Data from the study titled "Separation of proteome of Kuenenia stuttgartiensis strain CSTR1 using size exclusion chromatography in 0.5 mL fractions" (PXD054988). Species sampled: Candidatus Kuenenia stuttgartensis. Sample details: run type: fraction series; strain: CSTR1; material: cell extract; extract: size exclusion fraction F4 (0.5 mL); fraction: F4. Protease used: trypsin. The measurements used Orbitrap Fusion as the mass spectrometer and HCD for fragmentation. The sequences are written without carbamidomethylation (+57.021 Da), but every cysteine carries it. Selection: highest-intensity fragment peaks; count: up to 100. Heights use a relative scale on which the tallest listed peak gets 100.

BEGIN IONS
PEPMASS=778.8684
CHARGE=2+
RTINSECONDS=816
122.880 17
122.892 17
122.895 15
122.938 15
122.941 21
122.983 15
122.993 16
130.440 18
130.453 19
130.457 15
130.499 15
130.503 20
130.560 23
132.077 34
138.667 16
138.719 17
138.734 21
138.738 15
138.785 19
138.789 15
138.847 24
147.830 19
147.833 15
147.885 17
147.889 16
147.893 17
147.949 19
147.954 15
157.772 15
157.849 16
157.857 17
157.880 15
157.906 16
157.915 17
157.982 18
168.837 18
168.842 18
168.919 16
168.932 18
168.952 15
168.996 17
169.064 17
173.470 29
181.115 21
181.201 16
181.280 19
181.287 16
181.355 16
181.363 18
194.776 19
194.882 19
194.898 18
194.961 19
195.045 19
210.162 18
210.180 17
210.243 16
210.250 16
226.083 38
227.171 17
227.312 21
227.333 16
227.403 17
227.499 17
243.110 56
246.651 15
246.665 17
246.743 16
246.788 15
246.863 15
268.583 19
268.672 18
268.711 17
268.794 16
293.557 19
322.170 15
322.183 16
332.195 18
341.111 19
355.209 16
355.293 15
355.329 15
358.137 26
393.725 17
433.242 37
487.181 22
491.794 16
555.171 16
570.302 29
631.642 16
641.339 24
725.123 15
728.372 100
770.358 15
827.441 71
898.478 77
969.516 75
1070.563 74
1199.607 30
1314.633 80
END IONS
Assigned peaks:
728.372  y8
1314.633  y14
898.478  y10
969.516  y11
1070.563  y12
827.441  y9
243.110  b2
226.083  b2-NH3
433.242  y5
1199.607  y13
570.302  y6
358.137  b3
641.339  y7
487.181  b4
341.111  b3-NH3
332.195  y4
770.358  parent-NH3^2
Putative IDs:
  NQDETAAVSAHTGAGK: 99%
Mods: none | Calculated mass: 1555.7227 Da | Backbone bonds with an ion: 11 of 15 | Specificity: one end was not made by the enzyme | Order not fixed by the main ion series: N1-Q2, G13-K16